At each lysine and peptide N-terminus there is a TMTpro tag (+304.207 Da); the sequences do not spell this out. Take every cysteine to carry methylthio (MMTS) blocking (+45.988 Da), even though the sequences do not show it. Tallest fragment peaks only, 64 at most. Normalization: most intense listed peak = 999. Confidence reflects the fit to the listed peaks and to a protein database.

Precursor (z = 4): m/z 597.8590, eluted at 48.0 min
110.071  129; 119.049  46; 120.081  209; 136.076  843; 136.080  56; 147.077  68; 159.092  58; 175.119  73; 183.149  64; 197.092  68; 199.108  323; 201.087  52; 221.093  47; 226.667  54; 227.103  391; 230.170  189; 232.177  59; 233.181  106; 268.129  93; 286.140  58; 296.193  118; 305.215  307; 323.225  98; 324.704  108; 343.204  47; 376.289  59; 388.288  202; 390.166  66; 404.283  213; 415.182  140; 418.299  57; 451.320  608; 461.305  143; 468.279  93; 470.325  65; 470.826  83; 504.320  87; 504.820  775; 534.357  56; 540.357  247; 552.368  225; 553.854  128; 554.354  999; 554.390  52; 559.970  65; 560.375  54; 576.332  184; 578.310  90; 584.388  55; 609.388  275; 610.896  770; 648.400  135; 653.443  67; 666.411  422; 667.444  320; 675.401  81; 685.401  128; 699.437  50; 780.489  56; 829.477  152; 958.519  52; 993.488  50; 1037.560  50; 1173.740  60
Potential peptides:
  VGDKVLLPEYGGTK, probability 0.99
Formula: C91[13C]21H185N19[15N]6O30; Monoisotopic mass: 2387.4246 Da; Backbone bonds with an ion: 13 of 13; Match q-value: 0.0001; Stretches of unproven order: none
Peak identities:
136.08  imm Y
199.11  PE-CO internal
221.09  YG internal
227.10  PE internal
296.19  y3-H2O++
305.22  cleaved tag
324.70  y4-H2O++
376.29  a1
390.17  PEY internal
404.28  b1
451.32  y1
461.31  b2
504.82  b4++
534.36  y2-H2O
552.37  y2
554.35  b5++
576.33  b3
609.39  y3
610.90  b6++
648.40  y4-H2O
666.41  y4
667.44  b7++
780.49  b9++
829.48  y5
958.52  y6
1037.56  y7-H2O

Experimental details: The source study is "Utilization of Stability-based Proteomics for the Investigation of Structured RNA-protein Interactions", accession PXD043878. Source organism: Homo sapiens. Recorded for this sample: strain: LNCaP; material: nuclear lysate. The proteins were cleaved with trypsin. MS2 spectra: HCD, acquired on Orbitrap Exploris 480.